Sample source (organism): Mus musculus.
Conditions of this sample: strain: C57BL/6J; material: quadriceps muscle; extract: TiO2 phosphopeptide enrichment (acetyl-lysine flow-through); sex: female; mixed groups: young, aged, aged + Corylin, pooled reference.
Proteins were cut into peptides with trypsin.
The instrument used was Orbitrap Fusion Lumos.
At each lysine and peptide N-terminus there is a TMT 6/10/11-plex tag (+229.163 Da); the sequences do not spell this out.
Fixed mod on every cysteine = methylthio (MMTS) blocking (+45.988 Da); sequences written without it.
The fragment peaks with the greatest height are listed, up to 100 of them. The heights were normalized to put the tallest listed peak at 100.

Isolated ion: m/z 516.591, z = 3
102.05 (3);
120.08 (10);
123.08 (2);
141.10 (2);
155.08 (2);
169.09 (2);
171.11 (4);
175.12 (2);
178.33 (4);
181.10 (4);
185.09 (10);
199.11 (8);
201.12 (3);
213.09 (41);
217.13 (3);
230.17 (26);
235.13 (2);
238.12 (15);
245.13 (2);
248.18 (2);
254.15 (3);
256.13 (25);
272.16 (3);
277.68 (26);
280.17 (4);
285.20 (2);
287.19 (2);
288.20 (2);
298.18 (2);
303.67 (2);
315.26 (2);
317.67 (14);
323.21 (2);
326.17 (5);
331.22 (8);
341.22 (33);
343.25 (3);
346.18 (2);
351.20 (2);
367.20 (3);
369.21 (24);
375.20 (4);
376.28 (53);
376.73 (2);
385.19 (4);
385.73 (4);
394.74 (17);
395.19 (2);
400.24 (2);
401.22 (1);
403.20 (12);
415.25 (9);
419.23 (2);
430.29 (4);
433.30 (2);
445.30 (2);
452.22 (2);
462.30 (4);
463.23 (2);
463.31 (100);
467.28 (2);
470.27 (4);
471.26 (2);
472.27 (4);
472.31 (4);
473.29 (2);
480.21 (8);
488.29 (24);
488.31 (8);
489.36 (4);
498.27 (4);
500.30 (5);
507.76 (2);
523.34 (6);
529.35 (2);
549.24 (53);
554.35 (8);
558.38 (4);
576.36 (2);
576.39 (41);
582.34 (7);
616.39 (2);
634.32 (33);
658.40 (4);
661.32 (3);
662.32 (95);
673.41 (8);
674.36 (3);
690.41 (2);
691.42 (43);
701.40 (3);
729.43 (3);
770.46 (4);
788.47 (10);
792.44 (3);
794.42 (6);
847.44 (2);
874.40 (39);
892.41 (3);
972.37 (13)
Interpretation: TCS[Phospho]LPDLSK (99%)
Mods: phosphorylation on S3
Chemical formula: C57[13C]8H113N12[15N]2O22PS2
Matched intensity: 58%
Backbone bonds with an ion: 7 of 8
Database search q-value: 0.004
Source protein: Serine/threonine-protein kinase Nek1 (Nek1, P51954)
Protein positions: 995-1003
Protein's organism: Mus musculus
Residues the ladder does not order: S3-L4
Ion assignments: 185.09 int(PD-CO); 201.12 int(LS); 213.09 int(PD); 230.17 tag ion; 326.17 int(LPD); 331.22 b1; 376.28 y1; 385.73 y5-H2O++; 394.74 y5++; 445.30 y2-H2O; 452.22 a2; 463.31 y2; 480.21 b2; 549.24 b3-H3PO4; 558.38 y3-H2O; 576.39 y3; 662.32 b4-H3PO4; 673.41 y4-H2O; 691.42 y4; 770.46 y5-H2O; 788.47 y5; 874.40 b6-H3PO4; 972.37 b6